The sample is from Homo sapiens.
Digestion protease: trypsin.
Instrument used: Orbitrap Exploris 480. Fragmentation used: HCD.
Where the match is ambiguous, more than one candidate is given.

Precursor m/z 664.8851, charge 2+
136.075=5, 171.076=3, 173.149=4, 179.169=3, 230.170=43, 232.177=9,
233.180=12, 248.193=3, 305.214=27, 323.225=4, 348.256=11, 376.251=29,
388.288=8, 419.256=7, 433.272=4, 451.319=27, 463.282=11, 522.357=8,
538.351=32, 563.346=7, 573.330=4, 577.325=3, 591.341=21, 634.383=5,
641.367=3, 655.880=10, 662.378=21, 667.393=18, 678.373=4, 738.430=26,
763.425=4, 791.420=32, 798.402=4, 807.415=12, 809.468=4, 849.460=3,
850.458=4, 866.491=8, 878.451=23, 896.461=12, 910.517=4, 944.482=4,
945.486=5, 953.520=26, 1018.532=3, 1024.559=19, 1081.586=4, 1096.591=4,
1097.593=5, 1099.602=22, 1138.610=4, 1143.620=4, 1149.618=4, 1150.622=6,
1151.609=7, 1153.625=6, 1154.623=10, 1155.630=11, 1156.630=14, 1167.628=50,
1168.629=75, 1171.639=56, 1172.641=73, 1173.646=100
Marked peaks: y1+ = 451.319, y2+ = 522.357, y5+ = 809.468, y6+ = 910.517, b1+ = 419.256, b3+ = 577.325, b4+ = 678.373, b5+ = 807.415, b6+ = 878.451, a6+ = 850.458, precursor-H2O++ = 655.880, cleaved tag = 305.214
Match: [TMTpro]-NTGTEAK[TMTpro]
How sure: probable, 90%
Not ruled out: none in contention
Modified residues: a TMTpro tag on the N-terminus and a TMTpro tag on K7
Elemental formula: C44[13C]14H99N11[15N]4O19
Precursor error: -2.7 ppm
Explained intensity: 13%
Bond coverage: 6 of 6
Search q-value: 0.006